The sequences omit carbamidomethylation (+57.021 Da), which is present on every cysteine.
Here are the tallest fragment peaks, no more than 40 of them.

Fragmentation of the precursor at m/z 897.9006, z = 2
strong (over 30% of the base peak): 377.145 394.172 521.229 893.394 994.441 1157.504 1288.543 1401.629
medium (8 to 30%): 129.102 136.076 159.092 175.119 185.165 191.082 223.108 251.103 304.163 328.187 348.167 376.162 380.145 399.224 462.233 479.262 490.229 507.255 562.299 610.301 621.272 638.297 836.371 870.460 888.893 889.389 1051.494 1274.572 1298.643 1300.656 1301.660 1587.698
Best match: KGADIMYTGTVDCWR with a sodium ion in place of a proton (+21.982 Da) (unlocalised)
Confidence: 0.90
Runners-up: -
Fragment ions: [(175.119, "y1"), (521.229, "y3"), (836.371, "y6"), (893.394, "y7"), (994.441, "y8"), (1157.504, "y9"), (1288.543, "y10"), (1401.629, "y11"), (394.172, "b4"), (507.255, "b5"), (638.297, "b6"), (1274.572, "b12"), (376.162, "b4-H2O"), (377.145, "b4-NH3"), (490.229, "b5-NH3"), (621.272, "b6-NH3"), (479.262, "a5"), (610.301, "a6"), (888.893, "precursor-H2O++"), (889.389, "precursor-NH3++"), (136.076, "imm(Y)"), (159.092, "imm(W)")]

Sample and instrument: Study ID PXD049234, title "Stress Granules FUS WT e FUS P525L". The biological source of the sample is Homo sapiens. Recorded for this sample: material: stress granule immunoprecipitate; genotype: FUS wild type; treatment: anti-GFP pull-down (GFP-G3BP1); stress: sodium arsenite 0.5 mM. The proteins had been digested by trypsin. Which instrument and fragmentation? Orbitrap Exploris 480 and HCD.